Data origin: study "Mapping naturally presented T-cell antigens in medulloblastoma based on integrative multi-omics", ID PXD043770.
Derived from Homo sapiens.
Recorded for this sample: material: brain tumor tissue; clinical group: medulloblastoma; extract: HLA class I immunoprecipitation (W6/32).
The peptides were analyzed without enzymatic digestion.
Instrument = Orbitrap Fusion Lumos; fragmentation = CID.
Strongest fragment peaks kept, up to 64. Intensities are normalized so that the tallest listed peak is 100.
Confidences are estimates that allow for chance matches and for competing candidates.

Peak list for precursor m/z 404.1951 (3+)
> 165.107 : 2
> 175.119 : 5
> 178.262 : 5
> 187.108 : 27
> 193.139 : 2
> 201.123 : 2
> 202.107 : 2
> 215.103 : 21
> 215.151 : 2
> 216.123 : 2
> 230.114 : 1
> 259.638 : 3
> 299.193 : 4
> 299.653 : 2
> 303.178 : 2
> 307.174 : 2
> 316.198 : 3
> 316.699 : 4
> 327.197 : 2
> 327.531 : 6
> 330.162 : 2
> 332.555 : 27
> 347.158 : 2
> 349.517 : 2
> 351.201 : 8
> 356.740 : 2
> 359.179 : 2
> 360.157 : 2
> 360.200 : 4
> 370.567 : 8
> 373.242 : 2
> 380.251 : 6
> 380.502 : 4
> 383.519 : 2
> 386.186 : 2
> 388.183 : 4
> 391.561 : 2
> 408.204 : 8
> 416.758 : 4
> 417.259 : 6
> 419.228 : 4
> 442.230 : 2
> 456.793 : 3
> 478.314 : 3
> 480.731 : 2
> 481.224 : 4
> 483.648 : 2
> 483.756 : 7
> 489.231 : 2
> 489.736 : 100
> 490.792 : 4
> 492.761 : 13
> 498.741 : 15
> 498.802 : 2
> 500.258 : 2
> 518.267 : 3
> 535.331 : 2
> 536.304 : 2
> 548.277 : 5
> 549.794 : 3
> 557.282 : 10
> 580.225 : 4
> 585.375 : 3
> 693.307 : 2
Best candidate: DVYSDLNTQR, near certain
Mods: none
Mass error: +0.7 ppm
Explained intensity: 51%
Cleavages seen: 6 of 9
Source protein: TYRO protein tyrosine kinase-binding protein (TYROBP, O43914)
Protein positions: 100-109
Organism: Homo sapiens
What each peak is: 175.119: y1 +R, 303.178: y2 +Q, 518.267: y4 +NT, 259.638: y4++, 498.741: y8++, 548.277: y9++ +V, 215.103: b2 +DV, 580.225: b5 +YSD, 693.307: b6 +L, 500.258: y4-H2O, 307.174: y5-H2O++, 408.204: y7-H2O++, 489.736: y8-H2O++, 360.157: b3-H2O, 187.108: a2, 230.114: internal-TQ